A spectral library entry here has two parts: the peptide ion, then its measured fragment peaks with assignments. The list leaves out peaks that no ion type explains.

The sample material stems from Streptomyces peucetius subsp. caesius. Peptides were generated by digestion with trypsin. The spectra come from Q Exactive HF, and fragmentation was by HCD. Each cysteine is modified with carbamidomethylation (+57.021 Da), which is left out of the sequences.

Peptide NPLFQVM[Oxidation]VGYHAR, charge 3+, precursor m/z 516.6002
110.07 35 imm. H
120.08 100 imm. F
136.08 24 imm. Y
158.09 13 y1-NH3
175.12 89 y1
183.15 33 internal-PL-CO
184.11 8 a2
195.08 10 b2-NH3
211.15 14 internal-PL
212.10 12 b2
246.16 15 y2
276.13 22 internal-FQ
307.18 8 b3-H2O
308.16 20 b3-NH3
325.19 13 b3
383.21 21 y3
530.26 8 y9-NH3++
546.28 15 y4
603.30 66 y5
702.37 45 y6
785.41 19 y7-CH4SO
849.41 18 y7
884.48 16 y8-CH4SO
948.47 10 y8
Assignment confidence: 0.99

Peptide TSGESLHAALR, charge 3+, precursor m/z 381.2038
84.05 22 imm. E-H2O
86.10 100 imm. L/I
102.06 20 imm. E
110.07 59 imm. H
117.07 7 internal-SG-CO
143.08 21 internal-AA
145.06 14 internal-SG
158.09 8 y1-NH3
159.08 9 internal-GE-CO
161.09 42 a2
175.12 68 y1
187.07 13 internal-GE
189.09 9 b2
256.09 18 internal-SGE-H2O
274.10 12 internal-SGE
284.17 37 y5++
359.24 22 y3
384.23 25 y7++
430.28 59 y4
439.75 9 y8-H2O++
477.26 15 y9++
567.34 66 y5
680.43 16 y6
767.45 21 y7
Assignment confidence: 0.99

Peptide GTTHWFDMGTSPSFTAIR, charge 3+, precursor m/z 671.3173
157.10 8 internal-SP-CO
159.09 6 imm. W
175.12 17 y1
185.09 16 internal-SP
396.22 24 y7++
460.29 28 y4
555.27 10 a5
583.26 16 b5
607.36 29 y5
676.38 7 y6-H2O
694.39 48 y6
774.42 8 y7-NH3
791.44 100 y7
845.36 16 b7
878.47 21 y8
976.39 9 b8
1033.42 7 b9
Assignment confidence: 0.99

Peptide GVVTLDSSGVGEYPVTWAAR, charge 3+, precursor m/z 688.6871
157.10 13 b2
158.09 5 y1-NH3
159.08 4 internal-GE-CO
159.09 5 imm. W
169.13 26 internal-PV-CO
175.12 21 y1
187.07 10 internal-GE
197.13 15 internal-PV
201.12 18 internal-VT
233.13 4 internal-YP-CO
256.17 10 b3
261.12 4 internal-YP
288.13 3 internal-TW
298.18 8 internal-PVT
317.19 6 y3
330.17 5 internal-TLD
331.16 5 internal-SSGV
339.20 8 b4-H2O
357.22 6 b4
391.72 4 y7-H2O++
400.73 15 y7++
503.27 18 y4
604.32 49 y5
703.39 16 y6
800.44 100 y7
963.51 23 y8
1149.56 24 y10
Assignment confidence: 0.99

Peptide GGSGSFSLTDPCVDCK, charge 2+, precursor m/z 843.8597
120.08 13 imm. F
129.10 15 y1-H2O
130.09 7 y1-NH3
147.11 10 y1
184.07 5 b3-H2O
201.12 5 internal-SL
202.08 6 b3
241.09 6 b4-H2O
258.09 5 internal-PC
307.14 30 y2
328.13 12 b5-H2O
357.16 5 internal-PCV
422.17 16 y3
472.18 16 internal-DPCV
475.20 7 b6-H2O
493.21 6 b6
521.24 10 y4
681.27 4 y5
778.32 100 y6
994.40 20 y8
1107.48 10 y9
1194.51 18 y10
1341.58 6 y11
Assignment confidence: 0.99